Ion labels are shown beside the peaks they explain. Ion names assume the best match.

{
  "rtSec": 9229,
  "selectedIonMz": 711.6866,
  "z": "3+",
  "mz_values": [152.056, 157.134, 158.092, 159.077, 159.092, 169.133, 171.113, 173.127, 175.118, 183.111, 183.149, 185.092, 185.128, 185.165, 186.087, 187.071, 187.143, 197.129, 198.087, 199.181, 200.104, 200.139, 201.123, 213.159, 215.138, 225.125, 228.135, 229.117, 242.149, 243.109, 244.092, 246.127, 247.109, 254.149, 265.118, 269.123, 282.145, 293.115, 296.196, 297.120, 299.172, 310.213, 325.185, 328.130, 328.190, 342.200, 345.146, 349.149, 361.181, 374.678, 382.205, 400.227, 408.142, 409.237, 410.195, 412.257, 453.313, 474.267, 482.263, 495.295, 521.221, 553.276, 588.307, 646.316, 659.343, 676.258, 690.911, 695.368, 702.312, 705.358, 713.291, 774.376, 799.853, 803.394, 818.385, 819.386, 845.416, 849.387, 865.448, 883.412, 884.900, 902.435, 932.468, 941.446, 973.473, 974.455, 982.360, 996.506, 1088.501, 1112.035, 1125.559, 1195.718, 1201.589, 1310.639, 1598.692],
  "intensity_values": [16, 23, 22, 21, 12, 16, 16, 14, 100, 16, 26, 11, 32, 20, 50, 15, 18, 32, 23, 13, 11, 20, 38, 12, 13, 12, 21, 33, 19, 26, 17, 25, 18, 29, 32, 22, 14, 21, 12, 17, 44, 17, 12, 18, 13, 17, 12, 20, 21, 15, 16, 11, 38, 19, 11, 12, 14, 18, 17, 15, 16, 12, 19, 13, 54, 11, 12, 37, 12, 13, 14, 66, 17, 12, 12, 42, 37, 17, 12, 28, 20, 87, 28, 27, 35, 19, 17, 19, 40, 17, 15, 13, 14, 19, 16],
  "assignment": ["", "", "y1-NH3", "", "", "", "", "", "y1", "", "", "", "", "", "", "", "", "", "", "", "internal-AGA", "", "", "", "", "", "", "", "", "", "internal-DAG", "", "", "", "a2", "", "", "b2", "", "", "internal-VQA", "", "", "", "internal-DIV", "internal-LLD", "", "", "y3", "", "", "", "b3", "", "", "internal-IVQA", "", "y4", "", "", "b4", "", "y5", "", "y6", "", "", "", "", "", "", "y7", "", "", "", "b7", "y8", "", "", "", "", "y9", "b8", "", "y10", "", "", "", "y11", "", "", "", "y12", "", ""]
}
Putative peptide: YEDIVQALLDAGADANLADR
Probability: 0.99
Not ruled out: none
Modified residues: none
Elemental formula: C91H145N25O34
Theoretical neutral mass: 2132.0386 Da
Intensity explained: 38%
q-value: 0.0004
Source protein: Ankyrin repeat harboring signal peptide protein (Rmet_2634, Q1LK15)
Position in protein: 223-242
Measured neutral mass: 2132.038 Da

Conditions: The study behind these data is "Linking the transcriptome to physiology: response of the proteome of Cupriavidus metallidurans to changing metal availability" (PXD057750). Sample from Cupriavidus metallidurans CH34. Sample details: medium: Tris-buffered mineral salt medium with sodium gluconate. Digestion enzyme: trypsin. Spectra from Orbitrap Exploris 480, fragmentation method HCD.